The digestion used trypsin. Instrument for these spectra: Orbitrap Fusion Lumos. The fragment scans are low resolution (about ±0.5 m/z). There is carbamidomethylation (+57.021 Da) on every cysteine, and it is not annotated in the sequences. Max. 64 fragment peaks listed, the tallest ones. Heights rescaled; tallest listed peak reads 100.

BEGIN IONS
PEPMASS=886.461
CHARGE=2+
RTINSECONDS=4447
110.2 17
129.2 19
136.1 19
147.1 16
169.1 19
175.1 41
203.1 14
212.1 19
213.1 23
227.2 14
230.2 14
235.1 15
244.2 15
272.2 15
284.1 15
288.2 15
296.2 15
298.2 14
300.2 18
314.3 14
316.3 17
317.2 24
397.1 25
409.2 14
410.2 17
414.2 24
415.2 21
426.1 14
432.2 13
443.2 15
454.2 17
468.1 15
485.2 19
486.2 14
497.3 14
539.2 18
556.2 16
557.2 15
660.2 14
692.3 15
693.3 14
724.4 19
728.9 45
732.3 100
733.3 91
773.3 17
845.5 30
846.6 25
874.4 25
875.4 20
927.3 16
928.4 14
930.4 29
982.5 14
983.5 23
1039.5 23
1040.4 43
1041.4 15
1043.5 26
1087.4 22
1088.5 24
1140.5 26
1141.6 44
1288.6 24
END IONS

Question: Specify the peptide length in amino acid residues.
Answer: Peptide length = 16 residues.

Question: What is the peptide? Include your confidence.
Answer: {"SDNPAFTGHIPISFIR": "near certain"}

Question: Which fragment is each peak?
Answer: [(110.2, "imm H"), (175.1, "y1 or a2"), (203.1, "b2"), (288.2, "y2"), (317.2, "b3"), (397.1, "b4-NH3"), (414.2, "b4"), (468.1, "b5-NH3"), (485.2, "b5"), (728.9, "y13(2+)"), (732.3, "y6"), (773.3, "b8-NH3"), (845.5, "y7"), (927.3, "b9"), (982.5, "y8"), (1039.5, "y9"), (1040.4, "b10"), (1041.4, "b10 iso1"), (1140.5, "y10")]